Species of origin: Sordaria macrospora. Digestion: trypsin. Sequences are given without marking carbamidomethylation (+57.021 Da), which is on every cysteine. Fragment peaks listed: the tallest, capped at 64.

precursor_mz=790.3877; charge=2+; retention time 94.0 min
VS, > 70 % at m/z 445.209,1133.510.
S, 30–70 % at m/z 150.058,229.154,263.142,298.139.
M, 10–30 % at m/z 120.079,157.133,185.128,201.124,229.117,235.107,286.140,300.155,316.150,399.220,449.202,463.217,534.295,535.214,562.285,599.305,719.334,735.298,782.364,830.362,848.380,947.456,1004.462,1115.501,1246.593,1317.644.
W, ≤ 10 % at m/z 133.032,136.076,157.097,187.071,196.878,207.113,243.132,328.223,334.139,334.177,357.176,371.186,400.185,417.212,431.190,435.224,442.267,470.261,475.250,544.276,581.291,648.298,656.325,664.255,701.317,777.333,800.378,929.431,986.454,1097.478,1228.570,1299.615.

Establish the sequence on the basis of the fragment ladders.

A precursor at m/z 790.3877 with charge 2+ means a neutral mass of 1578.761 Da.

y series, reading in from the C-terminus, initial value water plus a proton (19.018):
y1 150.058: +131.040 = M
y2 263.142: +113.084 = L/I
y3 334.177: +71.035 = A
From the last y ion to the intact peptide (MH+): 1245.59 = an unresolved gap

Reading the b ions from the N-terminus, with a proton (1.007) as the start:
b 157.097: +156.090 = perhaps R, or G + V (order unknown)
b 286.140: +129.043 = E
b 399.220: +113.080 = L/I
b 470.261: +71.041 = A
b 599.305: +129.044 = E
b 656.325: +57.020 = G
b 800.378: +144.053 = perhaps G + S (order unknown)
b 1004.462: +204.084 = perhaps F + G (order unknown)
b 1133.510: +129.048 = E
b 1246.593: +113.083 = L/I
b 1317.644: +71.051 = A
Going from the last b ion to the whole peptide (MH+ minus water): 244.11 = perhaps F + P, or L/I + M (order unknown)

What the steps support is <gap 156.090>ELAEG<gap 144.053><gap 204.084>ELALM; they leave the rest open. I and L are not distinguished.

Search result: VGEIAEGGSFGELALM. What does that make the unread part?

The gap of 156.090 is VG, calculated 156.090.
The gap of 144.053 is GS, calculated 144.053.
The gap of 204.084 is FG, calculated 204.090.
The whole peptide comes to 1578.760 Da, against 1578.761 measured.

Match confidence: very strong, 99%
Fragment assignments: imm. F = 120.079; y1 = 150.058; b2 = 157.097; internal IA-CO = 157.133; internal IA = 185.128; internal GE = 187.071; internal SF-CO = 207.113; internal SF = 235.107; internal EI = 243.132; y2 = 263.142; b3 = 286.140; internal GEI = 300.155; internal FGE = 334.139; y3 = 334.177; b4 = 399.220; a5 = 442.267; b5 = 470.261; b6-H2O = 581.291; b6 = 599.305; b7 = 656.325; b9-H2O = 782.364; b9 = 800.378; b10-H2O = 929.431; b11-H2O = 986.454; b11 = 1004.462; b12-H2O = 1115.501; b12 = 1133.510; b13 = 1246.593; b14-H2O = 1299.615; b14 = 1317.644